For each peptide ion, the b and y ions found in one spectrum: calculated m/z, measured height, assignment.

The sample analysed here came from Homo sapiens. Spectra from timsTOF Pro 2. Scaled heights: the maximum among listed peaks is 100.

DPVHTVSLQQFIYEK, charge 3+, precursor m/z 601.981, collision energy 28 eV
[368.685,100] <b7++>|[439.219,93] <y3>|[489.256,80] <b9++>|
[578.306,66] <y9++>|[736.362,66] <b7>|[649.330,64] <b6>|
[550.262,63] <b5>|[827.430,63] <y6>|[449.214,61] <b4>|
[414.219,58] <y6++>|[552.303,49] <y4>|[553.285,48] <b10++>|
[699.371,43] <y5>|[955.488,41] <y7>|[849.446,36] <b8>|
[977.505,21] <b9>

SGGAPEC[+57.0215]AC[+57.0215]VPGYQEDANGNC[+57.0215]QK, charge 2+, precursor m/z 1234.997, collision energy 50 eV
[890.313,100] <b9>|[906.373,99] <y8>|[499.215,85] <b6>|
[791.346,73] <y7>|[370.172,71] <b5>|[1086.434,59] <b11>|
[1306.519,54] <b13>|[730.282,45] <b8>|[1383.559,45] <y12>|
[606.266,42] <y5>|[1480.612,42] <y13>|[989.382,40] <b10>|
[1035.416,37] <y9>|[1163.475,36] <y10>|[1579.681,34] <y14>

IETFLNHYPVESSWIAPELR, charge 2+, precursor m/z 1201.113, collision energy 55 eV
[855.436,100] <b7>|[718.377,65] <b6>|[1115.552,51] <b9>|
[514.298,33] <y4>|[604.334,33] <b5>|[1018.499,31] <b8>|
[1383.727,31] <y12>|[1546.790,28] <y13>|[585.336,18] <y5>

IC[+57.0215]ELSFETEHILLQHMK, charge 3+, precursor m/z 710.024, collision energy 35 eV
[927.975,100] <y15++>|[769.439,65] <y6>|[806.911,57] <y13++>|
[623.774,55] <b10++>|[510.295,47] <y8++>|[403.165,45] <b3>|
[274.122,41] <b2>|[863.453,38] <y14++>|[763.395,36] <y12++>|
[543.271,35] <y4>|[656.355,34] <y5>|[1007.990,33] <y16++>|
[750.349,31] <b6>|[1019.582,29] <y8>|[415.212,29] <y3>|
[516.249,25] <b4>|[1249.672,20] <y10>|[1378.715,19] <y11>|
[882.523,19] <y7>|[991.479,13] <b16++>

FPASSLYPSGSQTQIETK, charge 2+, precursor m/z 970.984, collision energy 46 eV
[377.203,100] <y3>|[847.452,88] <y7>|[991.505,85] <y9>|
[863.430,79] <b8>|[1175.590,72] <y11>|[1338.654,66] <y12>|
[766.377,63] <b7>|[603.314,57] <b6>|[1693.807,54] <b16>

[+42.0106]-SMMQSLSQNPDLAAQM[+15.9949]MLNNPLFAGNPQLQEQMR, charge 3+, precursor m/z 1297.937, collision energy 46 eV
[434.218,100] <y3>|[1259.604,83] <y22++>|[691.319,81] <y5>|
[1143.557,79] <y9>|[1271.616,77] <y11>|[814.914,56] <y14++>|
[932.462,50] <y7>|[804.403,48] <y6>|[1029.515,19] <y8>|
[1200.579,17] <y10>

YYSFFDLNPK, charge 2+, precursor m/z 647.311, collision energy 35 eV
[358.208,100] <y3>|[327.134,82] <b2>|[733.388,82] <y6>|
[967.488,78] <y8>|[414.166,73] <b3>|[561.234,72] <b4>|
[880.456,55] <y7>|[471.293,53] <y4>|[586.320,42] <y5>|
[1130.552,42] <y9>|[823.330,37] <b6>

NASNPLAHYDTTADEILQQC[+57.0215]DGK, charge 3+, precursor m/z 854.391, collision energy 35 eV
[735.309,100] <y6>|[479.192,83] <y4>|[848.393,66] <y7>|
[961.477,58] <y8>|[800.847,43] <b15++>|[913.931,43] <b17++>|
[1088.005,42] <y19++>|[1090.520,40] <y9>|[545.763,38] <y9++>|
[481.242,35] <y8++>|[977.961,35] <b18++>|[638.796,35] <y11++>|
[424.700,33] <y7++>|[643.294,33] <b12++>|[607.250,33] <y5>|
[592.770,32] <b11++>|[1205.547,31] <y10>|[1145.026,30] <y20++>|
[678.813,28] <b13++>|[857.389,28] <b16++>|[542.246,25] <b10++>|
[668.336,25] <b7>|[736.326,23] <b14++>|[1041.990,22] <b19++>|
[319.161,22] <y3>|[1083.485,22] <b10>|[982.936,21] <y17++>|
[805.395,20] <b8>|[1224.061,20] <y22++>|[1471.645,18] <b14>|
[1179.519,16] <b21++>|[1356.618,16] <b13>|[947.418,15] <y16++>|
[1285.581,11] <b12>|[968.458,11] <b9>|[1276.584,9] <y11>|
[603.277,8] <y10++>|[1188.542,6] <y21++>|[1478.679,5] <y13>

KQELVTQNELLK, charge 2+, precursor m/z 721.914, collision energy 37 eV
[1070.548,100] <b9>|[598.356,83] <b5>|[373.281,63] <y3>|
[386.203,63] <b3>|[616.366,63] <y5>|[827.462,59] <b7>|
[944.541,55] <y8>|[845.473,54] <y7>|[499.287,52] <b4>|
[502.324,48] <y4>|[1183.632,48] <b10>|[1186.668,48] <y10>|
[699.404,43] <b6>|[1314.726,43] <y11>|[260.197,41] <y2>|
[941.505,36] <b8>|[744.425,32] <y6>|[1057.625,27] <y9>|
[1296.716,16] <b11>

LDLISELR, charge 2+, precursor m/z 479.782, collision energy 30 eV
[845.473,100] <y7>|[617.362,72] <y5>|[730.446,68] <y6>|
[288.203,66] <y2>|[504.278,60] <y4>|[342.202,39] <b3>

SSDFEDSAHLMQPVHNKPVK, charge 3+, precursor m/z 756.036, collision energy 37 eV
[749.919,100] <y13++>|[989.004,93] <y17++>|[645.871,91] <y11++>|
[343.234,89] <y3>|[1046.518,87] <y18++>|[714.401,82] <y12++>|
[918.552,74] <y8>|[850.949,71] <y15++>|[585.372,71] <y5>|
[962.436,67] <b17++>|[722.431,59] <y6>|[437.167,51] <b4>|
[1090.034,44] <y19++>|[821.499,43] <y7>|[976.364,43] <b9>|
[1089.448,43] <b10>|[566.209,31] <b5>|[915.470,23] <y16++>

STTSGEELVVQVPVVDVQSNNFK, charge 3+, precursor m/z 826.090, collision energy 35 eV
[623.825,100] <y11++>|[673.359,62] <y12++>|[609.299,57] <y5>|
[951.453,50] <y8>|[522.267,44] <y4>|[1246.643,44] <y11>|
[575.299,42] <y10++>|[525.764,42] <y9++>|[737.358,37] <y6>|
[692.273,33] <b7>|[1003.494,29] <b10>|[563.231,28] <b6>|
[805.357,20] <b8>|[1131.553,20] <b11>|[1050.521,18] <y9>|
[836.457,18] <y15++>|[904.426,3] <b9>|[1230.621,3] <b12>